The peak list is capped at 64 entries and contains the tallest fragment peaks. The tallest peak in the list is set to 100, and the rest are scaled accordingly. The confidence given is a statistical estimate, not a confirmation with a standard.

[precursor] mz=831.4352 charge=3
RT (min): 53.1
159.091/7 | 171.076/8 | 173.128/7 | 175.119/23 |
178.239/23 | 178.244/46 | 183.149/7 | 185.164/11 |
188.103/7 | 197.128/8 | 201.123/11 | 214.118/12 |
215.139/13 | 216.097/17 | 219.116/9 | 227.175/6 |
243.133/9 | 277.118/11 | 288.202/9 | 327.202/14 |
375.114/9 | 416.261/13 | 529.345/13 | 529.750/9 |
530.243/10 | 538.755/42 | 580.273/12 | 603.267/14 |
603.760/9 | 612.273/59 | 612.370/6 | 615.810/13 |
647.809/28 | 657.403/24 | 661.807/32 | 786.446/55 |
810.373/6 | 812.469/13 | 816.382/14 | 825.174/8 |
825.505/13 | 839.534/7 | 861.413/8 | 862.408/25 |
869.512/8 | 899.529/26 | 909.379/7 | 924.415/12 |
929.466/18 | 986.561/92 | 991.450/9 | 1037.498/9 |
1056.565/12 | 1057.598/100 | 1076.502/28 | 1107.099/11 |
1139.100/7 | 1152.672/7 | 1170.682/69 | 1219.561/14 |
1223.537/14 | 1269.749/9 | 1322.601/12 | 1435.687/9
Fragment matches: y1 = 175.119, y2 = 288.202, y3 = 416.261, y4 = 529.345, y5 = 657.403, y6 = 786.446, y7 = 899.529, y8 = 986.561, y9 = 1057.598, y10 = 1170.682, y11 = 1269.749, y19++ = 1139.100, b2 = 216.097, b7 = 816.382, b8 = 929.466, b9 = 1076.502, b9++ = 538.755, b10 = 1223.537, b10++ = 612.273, b11 = 1322.601, b11++ = 661.807, b12 = 1435.687, y10-H2O = 1152.672, y19-CH4SO++ = 1107.099, b9-H2O++ = 529.750, b9-NH3++ = 530.243, b10-H2O++ = 603.267, b10-NH3++ = 603.760, a2 = 188.103, TV-CO internal = 173.128, TV internal = 201.123, EL-CO internal = 215.139, EL internal = 243.133
Peptide call: NTVSREELM[Oxidation]M[Oxidation]VLASLEQLQIR
ID confidence: very high
Mods: oxidation on M9 and oxidation on M10
Elemental formula: C104H182N30O36S2
Monoisotopic mass: 2491.2774 Da
Error: +2.5 ppm
Share of listed intensity explained: 68%
Bond coverage: 15 of 20
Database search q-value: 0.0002
Protein: Laminin subunit alpha-5 (LAMA5, O15230)
Taxon: Homo sapiens

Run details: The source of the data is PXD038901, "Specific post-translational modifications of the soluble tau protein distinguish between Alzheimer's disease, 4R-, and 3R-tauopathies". Origin (species): Homo sapiens. Recorded for this sample: material: post mortem brain cortex. Digestion protease: trypsin. The mass spectrometer used was Orbitrap Fusion Lumos, with HCD as the fragmentation method.